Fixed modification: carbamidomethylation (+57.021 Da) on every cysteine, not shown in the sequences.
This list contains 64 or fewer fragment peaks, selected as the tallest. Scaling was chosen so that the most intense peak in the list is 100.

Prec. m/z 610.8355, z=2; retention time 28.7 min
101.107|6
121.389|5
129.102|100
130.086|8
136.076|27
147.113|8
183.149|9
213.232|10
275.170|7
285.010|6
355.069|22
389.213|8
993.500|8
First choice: KVDGGYLVNGAK [strong]
Modifications: none
Precursor mass error: +0.3 ppm
Share of listed intensity explained: 77%
Bonds covered: 4 of 11
Residues whose order the peaks leave open: K1-V2, D3-V8, G10-A11
Matched peaks:
| m/z | ion |
|---|---|
| 101.107 | a1 |
| 129.102 | y1-H2O |
| 130.086 | y1-NH3 |
| 136.076 | imm. Y |
| 147.113 | y1 |
| 275.170 | y3 |
| 389.213 | y4 |
| 993.500 | y10 |

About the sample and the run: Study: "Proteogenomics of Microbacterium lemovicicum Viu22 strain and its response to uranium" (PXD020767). The sample originates from Microbacterium sp. LEw-1055. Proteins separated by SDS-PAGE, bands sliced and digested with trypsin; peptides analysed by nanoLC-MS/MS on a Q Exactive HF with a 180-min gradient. Sample conditions: strain: Viu22. Digested with trypsin. Acquisition was done on Q Exactive HF.